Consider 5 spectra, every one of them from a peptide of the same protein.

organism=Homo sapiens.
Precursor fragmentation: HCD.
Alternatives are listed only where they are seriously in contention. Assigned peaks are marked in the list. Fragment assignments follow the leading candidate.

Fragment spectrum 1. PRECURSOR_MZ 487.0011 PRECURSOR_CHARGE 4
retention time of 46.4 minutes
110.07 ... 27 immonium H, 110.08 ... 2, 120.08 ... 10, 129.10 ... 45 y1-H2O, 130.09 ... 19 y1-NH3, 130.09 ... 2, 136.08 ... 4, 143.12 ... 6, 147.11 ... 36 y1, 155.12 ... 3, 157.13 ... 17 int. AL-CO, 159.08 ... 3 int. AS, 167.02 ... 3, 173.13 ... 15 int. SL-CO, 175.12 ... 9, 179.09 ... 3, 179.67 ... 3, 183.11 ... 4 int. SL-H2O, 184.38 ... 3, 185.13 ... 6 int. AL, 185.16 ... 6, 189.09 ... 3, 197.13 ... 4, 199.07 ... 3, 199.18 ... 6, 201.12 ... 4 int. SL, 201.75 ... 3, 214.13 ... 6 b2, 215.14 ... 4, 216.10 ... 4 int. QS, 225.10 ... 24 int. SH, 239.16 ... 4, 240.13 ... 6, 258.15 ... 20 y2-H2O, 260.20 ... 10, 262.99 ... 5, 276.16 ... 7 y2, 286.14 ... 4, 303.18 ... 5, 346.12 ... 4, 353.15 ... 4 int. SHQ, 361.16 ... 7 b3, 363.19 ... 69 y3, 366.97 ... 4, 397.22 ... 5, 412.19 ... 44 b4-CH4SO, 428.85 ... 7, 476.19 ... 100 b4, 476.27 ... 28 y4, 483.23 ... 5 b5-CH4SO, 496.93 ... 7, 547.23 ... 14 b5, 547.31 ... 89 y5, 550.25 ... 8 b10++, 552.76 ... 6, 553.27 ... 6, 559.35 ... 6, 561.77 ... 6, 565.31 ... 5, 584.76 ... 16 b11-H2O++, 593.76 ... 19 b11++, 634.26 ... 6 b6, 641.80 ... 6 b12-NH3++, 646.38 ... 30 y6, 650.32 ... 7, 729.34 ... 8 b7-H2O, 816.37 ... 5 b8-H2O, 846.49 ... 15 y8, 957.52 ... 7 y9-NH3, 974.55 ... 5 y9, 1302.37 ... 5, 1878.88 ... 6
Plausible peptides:
#1 RGM(+15.99)DASLSHQSLVALSEK - near certain, 99%

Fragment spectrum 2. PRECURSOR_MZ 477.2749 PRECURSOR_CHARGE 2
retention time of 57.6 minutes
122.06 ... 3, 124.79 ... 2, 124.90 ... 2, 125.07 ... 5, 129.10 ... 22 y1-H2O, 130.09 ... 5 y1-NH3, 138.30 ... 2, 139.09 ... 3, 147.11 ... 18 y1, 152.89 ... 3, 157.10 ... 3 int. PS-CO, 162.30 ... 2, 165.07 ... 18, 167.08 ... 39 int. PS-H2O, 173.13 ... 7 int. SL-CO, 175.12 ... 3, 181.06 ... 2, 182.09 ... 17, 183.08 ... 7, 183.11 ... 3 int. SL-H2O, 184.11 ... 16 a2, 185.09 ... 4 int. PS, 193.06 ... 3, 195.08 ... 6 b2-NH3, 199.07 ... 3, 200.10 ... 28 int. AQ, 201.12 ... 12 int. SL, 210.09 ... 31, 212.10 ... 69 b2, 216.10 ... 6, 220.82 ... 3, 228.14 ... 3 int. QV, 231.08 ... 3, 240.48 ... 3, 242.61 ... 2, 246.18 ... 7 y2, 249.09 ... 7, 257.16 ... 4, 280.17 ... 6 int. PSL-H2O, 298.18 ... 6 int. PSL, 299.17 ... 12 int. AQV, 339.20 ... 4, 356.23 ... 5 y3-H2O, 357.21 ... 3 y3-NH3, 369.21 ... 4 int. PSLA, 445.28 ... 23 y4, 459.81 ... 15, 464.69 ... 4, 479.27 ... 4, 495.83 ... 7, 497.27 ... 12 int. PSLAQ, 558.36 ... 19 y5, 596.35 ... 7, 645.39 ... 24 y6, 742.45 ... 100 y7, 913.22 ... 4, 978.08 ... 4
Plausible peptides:
#1 PNPSLAQVK - near certain, 99%

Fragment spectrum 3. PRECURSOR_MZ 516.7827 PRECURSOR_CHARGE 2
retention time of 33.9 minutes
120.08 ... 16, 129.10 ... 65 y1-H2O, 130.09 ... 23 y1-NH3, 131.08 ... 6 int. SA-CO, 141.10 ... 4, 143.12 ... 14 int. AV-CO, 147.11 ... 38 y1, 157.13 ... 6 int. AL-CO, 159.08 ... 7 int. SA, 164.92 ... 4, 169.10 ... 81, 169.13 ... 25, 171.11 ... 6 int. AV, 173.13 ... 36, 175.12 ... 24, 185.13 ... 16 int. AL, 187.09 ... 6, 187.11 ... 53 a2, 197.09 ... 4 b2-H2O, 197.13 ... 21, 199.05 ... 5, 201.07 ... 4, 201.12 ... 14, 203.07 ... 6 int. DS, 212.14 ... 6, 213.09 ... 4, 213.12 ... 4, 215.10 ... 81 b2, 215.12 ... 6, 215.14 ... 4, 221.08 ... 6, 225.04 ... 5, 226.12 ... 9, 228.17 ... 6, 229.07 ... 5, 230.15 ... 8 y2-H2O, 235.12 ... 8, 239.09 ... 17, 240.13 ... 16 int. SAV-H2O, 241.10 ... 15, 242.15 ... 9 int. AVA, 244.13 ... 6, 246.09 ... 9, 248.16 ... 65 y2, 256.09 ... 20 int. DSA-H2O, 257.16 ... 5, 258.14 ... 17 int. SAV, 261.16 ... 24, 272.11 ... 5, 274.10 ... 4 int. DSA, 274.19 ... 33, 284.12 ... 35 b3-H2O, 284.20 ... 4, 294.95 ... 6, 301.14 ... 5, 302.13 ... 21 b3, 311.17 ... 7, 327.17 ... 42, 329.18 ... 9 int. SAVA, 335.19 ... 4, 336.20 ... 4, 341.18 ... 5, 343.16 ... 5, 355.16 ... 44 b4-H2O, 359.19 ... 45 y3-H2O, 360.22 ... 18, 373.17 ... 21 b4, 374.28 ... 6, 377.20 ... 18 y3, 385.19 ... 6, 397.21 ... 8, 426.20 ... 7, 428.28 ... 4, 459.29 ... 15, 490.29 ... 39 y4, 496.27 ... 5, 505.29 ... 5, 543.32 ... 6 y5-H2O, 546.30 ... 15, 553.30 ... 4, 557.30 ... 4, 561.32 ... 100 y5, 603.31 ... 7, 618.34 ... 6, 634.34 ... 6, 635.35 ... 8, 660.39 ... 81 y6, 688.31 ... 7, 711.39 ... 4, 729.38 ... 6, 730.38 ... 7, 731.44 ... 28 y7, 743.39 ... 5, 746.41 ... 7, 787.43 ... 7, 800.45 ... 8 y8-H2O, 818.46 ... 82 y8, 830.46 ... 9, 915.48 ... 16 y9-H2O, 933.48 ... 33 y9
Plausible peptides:
#1 VDSAVALETK - near certain, 99%

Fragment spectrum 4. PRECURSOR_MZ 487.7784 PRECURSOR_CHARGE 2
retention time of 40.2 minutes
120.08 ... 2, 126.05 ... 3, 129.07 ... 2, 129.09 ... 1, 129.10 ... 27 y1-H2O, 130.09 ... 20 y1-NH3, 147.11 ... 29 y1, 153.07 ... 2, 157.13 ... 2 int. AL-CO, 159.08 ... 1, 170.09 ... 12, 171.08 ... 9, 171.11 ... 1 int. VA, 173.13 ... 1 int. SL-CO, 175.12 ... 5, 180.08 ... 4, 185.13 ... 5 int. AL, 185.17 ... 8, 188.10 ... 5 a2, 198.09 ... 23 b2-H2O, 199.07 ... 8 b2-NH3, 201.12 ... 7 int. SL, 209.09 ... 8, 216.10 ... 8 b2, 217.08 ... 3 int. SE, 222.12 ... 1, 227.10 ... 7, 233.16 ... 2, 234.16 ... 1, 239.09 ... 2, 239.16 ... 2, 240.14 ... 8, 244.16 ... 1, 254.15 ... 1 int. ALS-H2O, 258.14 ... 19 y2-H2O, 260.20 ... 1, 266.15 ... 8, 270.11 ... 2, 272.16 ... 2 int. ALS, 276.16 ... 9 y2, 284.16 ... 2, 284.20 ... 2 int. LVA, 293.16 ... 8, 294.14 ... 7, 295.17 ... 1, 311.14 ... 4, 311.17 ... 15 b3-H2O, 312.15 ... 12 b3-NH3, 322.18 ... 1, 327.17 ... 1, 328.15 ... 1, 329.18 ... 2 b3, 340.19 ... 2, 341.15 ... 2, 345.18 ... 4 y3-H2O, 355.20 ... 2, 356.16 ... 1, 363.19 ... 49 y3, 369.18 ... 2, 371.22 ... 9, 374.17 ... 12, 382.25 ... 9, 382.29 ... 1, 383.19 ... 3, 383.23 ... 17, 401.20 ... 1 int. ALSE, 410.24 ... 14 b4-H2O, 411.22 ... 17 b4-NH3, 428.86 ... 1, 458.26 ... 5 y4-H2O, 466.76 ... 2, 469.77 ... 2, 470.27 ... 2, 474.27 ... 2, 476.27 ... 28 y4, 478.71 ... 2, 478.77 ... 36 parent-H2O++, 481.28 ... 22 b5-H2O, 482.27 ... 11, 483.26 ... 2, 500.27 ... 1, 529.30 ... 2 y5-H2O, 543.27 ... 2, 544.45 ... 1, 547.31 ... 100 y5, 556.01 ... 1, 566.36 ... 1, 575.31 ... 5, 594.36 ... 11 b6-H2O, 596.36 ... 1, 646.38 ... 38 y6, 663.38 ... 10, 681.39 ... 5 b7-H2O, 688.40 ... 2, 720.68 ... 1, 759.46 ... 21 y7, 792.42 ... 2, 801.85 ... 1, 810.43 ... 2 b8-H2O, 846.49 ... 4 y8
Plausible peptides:
#1 QSLVALSEK - near certain, 99%

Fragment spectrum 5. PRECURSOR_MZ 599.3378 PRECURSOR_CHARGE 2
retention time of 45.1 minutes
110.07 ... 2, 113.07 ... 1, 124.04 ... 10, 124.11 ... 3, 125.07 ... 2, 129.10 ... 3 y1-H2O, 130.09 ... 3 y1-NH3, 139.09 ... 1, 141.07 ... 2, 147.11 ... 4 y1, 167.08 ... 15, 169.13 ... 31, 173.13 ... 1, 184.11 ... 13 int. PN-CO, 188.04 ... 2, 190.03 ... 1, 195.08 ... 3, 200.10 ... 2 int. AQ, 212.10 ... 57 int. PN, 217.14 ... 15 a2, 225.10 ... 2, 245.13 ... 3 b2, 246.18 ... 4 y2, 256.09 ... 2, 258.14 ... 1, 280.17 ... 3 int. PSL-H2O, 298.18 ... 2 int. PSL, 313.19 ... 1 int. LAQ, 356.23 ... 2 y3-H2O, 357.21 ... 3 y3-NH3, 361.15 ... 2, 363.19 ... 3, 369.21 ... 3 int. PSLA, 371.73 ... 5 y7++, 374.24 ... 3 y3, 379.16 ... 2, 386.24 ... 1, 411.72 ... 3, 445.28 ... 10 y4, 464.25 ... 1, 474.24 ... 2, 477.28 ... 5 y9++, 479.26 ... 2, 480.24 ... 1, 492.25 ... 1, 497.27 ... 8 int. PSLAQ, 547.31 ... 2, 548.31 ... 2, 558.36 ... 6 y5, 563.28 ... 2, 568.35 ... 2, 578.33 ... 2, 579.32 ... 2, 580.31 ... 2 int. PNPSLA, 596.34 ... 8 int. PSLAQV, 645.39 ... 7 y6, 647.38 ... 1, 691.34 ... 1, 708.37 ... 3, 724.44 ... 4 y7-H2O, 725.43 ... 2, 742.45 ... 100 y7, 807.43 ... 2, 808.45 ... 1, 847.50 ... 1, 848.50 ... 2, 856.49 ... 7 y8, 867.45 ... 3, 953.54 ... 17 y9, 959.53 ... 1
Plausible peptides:
#1 LMPNPSLAQVK - near certain, 99%

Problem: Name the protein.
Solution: HAUS augmin-like complex subunit 1 (HAUS1, Q96CS2).

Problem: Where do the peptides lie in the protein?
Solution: VDSAVALETK (99-108), RGMDASLSHQSLVALSEK (206-223), QSLVALSEK (215-223), LMPNPSLAQVK (244-254), PNPSLAQVK (246-254).

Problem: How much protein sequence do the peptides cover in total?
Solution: 39 of its 278 residues (14%).